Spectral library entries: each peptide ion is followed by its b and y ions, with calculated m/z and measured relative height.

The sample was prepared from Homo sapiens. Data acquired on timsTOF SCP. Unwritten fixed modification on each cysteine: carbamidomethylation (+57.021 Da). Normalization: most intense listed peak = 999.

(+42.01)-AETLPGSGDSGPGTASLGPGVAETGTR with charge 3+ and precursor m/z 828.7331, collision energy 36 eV
243.098 409 [b2]
333.188 543 [y3]
344.145 999 [b3]
367.196 422 [y7^2+]
434.236 375 [y4]
444.233 825 [y9^2+]
457.229 570 [b4]
472.743 402 [y10^2+]
529.285 355 [y11^2+]
563.278 537 [y5]
572.801 402 [y12^2+]
634.315 422 [y6]
658.844 496 [y14^2+]
733.384 349 [y7]
764.392 402 [y17^2+]
790.405 148 [y8]
887.458 664 [y9]
944.480 355 [y10]
1014.437 369 [b11]
1014.485 557 [y23^2+]
1071.027 563 [y24^2+]
1111.490 442 [b12]
1121.551 148 [y25^2+]
1144.596 74 [y12]

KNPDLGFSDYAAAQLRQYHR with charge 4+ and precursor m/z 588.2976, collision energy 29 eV
243.145 134 [b2]
430.219 408 [b8^2+]
455.225 462 [b4]
475.241 159 [y3]
500.775 323 [y7^2+]
536.294 537 [y8^2+]
568.309 278 [b5]
569.264 452 [b10^2+]
571.812 253 [y9^2+]
603.300 253 [y4]
607.331 477 [y10^2+]
625.330 333 [b6]
688.863 547 [y11^2+]
746.376 999 [y12^2+]
772.399 124 [b7]
789.892 273 [y13^2+]
859.431 94 [b8]
891.937 219 [y15^2+]
974.458 109 [b9]
1054.519 219 [y18^2+]

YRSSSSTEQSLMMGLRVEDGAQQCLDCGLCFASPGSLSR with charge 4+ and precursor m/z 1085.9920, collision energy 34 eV
262.151 721 [y2]
375.235 468 [y3]
462.267 392 [y4]
519.289 999 [y5]
616.341 923 [y6]
626.311 468 [y12^2+]
703.373 607 [y7]
706.326 683 [y13^2+]
744.827 607 [b13^2+]
774.410 480 [y8]
907.930 721 [b16^2+]
921.479 658 [y9]
1081.510 354 [y10]

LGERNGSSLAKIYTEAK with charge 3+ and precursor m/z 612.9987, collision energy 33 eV
448.240 986 [y4]
557.304 853 [b11^2+]
605.838 120 [y11^2+]
611.304 653 [y5]
613.846 972 [b12^2+]
724.388 320 [y6]
801.385 626 [b8]
845.942 999 [b16^2+]
914.469 240 [b9]
923.520 466 [y8]
985.506 573 [b10]

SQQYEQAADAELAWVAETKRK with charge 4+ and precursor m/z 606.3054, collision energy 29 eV
216.098 410 [b2]
303.214 336 [y2]
344.156 671 [b3]
416.256 731 [y7^2+]
507.220 75 [b4]
509.296 358 [y8^2+]
532.357 388 [y4]
544.814 537 [y9^2+]
601.356 999 [y10^2+]
636.262 910 [b5]
661.399 276 [y5]
665.878 500 [y11^2+]
701.396 872 [y12^2+]
732.436 507 [y6]
758.910 708 [y13^2+]
764.321 358 [b6]
794.428 268 [y14^2+]
829.947 268 [y15^2+]
831.505 313 [y7]
835.358 432 [b7]
893.976 67 [y16^2+]
1017.584 171 [y8]
1088.621 455 [y9]

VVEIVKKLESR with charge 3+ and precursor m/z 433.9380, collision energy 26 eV
262.151 548 [y2]
380.737 913 [y6^2+]
391.194 376 [y3]
430.272 398 [y7^2+]
441.271 677 [b4]
486.814 526 [y8^2+]
504.278 999 [y4]
540.339 569 [b5]
551.335 516 [y9^2+]
600.869 902 [y10^2+]
632.373 591 [y5]
760.468 580 [y6]
859.536 483 [y7]
1101.663 365 [y9]

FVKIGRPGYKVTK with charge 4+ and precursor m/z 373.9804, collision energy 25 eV
247.144 939 [b2]
248.160 855 [y2]
347.229 578 [y3]
351.227 313 [b6^2+]
428.264 614 [b8^2+]
503.296 759 [y9^2+]
509.795 650 [b9^2+]
545.345 433 [b5]
559.838 999 [y10^2+]
792.461 662 [y7]

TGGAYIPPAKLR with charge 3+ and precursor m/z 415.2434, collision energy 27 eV
216.098 177 [b3]
287.135 170 [b4]
288.203 344 [y2]
292.698 972 [y5^2+]
341.224 433 [y6^2+]
416.298 170 [y3]
450.198 75 [b5]
487.335 375 [y4]
563.282 194 [b6]
584.388 999 [y5]
681.441 576 [y6]
794.525 283 [y7]
1028.625 167 [y9]